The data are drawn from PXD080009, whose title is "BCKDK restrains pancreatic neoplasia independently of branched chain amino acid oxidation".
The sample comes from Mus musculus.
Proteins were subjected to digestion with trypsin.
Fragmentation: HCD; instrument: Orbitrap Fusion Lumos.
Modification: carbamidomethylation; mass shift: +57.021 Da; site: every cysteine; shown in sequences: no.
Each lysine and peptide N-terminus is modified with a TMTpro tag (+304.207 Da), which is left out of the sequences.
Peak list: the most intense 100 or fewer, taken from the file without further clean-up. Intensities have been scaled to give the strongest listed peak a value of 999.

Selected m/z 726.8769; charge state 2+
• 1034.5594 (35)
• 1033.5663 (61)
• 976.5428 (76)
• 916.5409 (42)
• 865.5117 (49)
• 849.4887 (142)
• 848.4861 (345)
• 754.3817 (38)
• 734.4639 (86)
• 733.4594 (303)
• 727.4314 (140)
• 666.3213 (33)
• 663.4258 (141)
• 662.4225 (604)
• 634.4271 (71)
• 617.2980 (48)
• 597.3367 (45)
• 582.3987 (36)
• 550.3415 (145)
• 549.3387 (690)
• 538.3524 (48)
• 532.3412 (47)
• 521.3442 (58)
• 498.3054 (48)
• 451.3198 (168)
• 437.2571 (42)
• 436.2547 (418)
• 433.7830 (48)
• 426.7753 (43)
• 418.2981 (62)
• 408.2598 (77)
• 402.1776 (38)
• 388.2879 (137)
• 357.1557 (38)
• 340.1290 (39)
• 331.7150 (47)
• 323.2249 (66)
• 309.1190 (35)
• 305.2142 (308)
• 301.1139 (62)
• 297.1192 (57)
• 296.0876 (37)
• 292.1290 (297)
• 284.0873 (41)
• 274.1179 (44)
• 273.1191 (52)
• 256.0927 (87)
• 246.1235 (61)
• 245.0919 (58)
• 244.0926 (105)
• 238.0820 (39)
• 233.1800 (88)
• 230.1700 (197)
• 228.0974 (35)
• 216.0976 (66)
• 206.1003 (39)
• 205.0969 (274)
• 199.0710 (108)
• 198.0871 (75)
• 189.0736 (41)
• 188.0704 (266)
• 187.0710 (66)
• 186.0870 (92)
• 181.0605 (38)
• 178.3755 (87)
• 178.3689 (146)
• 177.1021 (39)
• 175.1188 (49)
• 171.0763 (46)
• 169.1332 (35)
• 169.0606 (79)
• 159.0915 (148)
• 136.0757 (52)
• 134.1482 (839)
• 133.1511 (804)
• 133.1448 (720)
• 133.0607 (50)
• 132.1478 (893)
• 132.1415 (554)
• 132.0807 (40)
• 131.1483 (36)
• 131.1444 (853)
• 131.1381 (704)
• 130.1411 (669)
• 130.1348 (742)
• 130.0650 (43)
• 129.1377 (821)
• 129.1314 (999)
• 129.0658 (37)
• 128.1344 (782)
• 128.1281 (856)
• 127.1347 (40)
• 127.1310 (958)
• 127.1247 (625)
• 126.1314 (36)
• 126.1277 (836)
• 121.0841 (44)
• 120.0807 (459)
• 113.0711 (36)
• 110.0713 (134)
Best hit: MLLADQGQSW
Confidence: almost certain, 99%
Molecular formula: C58[13C]7H102N14[15N]2O19S | Calculated monoisotopic mass: 1451.7403 Da | Precursor error: -0.8 ppm | Matched intensity: 82% | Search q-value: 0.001 | Specificity: one end was not made by the enzyme | Order not shown by the fragments: none
Marked peaks:
  129.1314 tag reporter
  127.1310 tag reporter
  132.1478 tag reporter
  128.1281 tag reporter
  131.1444 tag reporter
  134.1482 tag reporter
  126.1277 tag reporter
  129.1377 tag reporter
  133.1511 tag reporter
  128.1344 tag reporter
  130.1348 tag reporter
  133.1448 tag reporter
  131.1381 tag reporter
  549.3387 b2
  130.1411 tag reporter
  127.1247 tag reporter
  662.4225 b3
  132.1415 tag reporter
  436.2547 b1
  848.4861 b5
  305.2142 tag ion
  733.4594 b4
  292.1290 y2
  205.0969 y1
  159.0915 imm. W
  550.3415 b2 isotope
  849.4887 b5 isotope
  663.4258 b3 isotope
  244.0926 DQ internal
  186.0870 QG internal
  734.4639 b4 isotope
  408.2598 a1
  976.5428 b6
  198.0871 QS-H2O internal
  634.4271 a3
  187.0710 AD internal
  216.0976 QS internal
  301.1139 DQG internal
  1033.5663 b7
  521.3442 a2
  273.1191 GQS internal
  274.1179 y2-H2O
  437.2571 b1 isotope
  127.1347 tag reporter
  206.1003 y1 isotope
  402.1776 y3-H2O
  126.1314 tag reporter
  131.1483 tag reporter